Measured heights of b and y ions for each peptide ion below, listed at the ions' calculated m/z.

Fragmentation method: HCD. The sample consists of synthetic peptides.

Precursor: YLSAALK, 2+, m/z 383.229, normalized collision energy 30
```
147.113 | 20% = y1
260.197 | 23% = y2
277.155 | 9% = b2
331.234 | 14% = y3
364.187 | 1% = b3
402.271 | 9% = y4
489.303 | 100% = y5
602.387 | 40% = y6
```

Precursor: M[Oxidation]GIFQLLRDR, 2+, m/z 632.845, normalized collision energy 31
```
175.119 | 100% = y1
205.064 | 13% = b2
290.146 | 22% = y2
318.148 | 32% = b3
474.275 | 15% = y7^2
530.817 | 4% = y8^2
559.331 | 27% = y4
947.542 | 5% = y7
1090.571 | 37% = b9
```

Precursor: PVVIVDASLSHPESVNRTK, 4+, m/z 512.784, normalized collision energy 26
```
147.113 | 3% = y1
197.128 | 35% = b2
296.197 | 34% = b3
352.706 | 2% = y6^2
385.535 | 3% = y10^3
409.281 | 48% = b4
423.230 | 5% = y11^3
452.241 | 18% = y12^3
465.754 | 17% = y8^2
475.920 | 16% = y13^3
508.349 | 12% = b5
514.262 | 8% = y14^3
518.305 | 6% = y4
534.283 | 13% = y9^2
547.285 | 7% = y15^3
577.799 | 54% = y10^2
584.979 | 6% = y16^3
618.002 | 11% = y17^3
623.376 | 41% = b6
634.341 | 55% = y11^2
677.857 | 100% = y12^2
694.413 | 9% = b7
713.376 | 51% = y13^2
716.378 | 3% = b14^2
770.889 | 85% = y14^2
781.445 | 5% = b8
820.424 | 63% = y15^2
876.966 | 10% = y16^2
930.500 | 20% = y8
```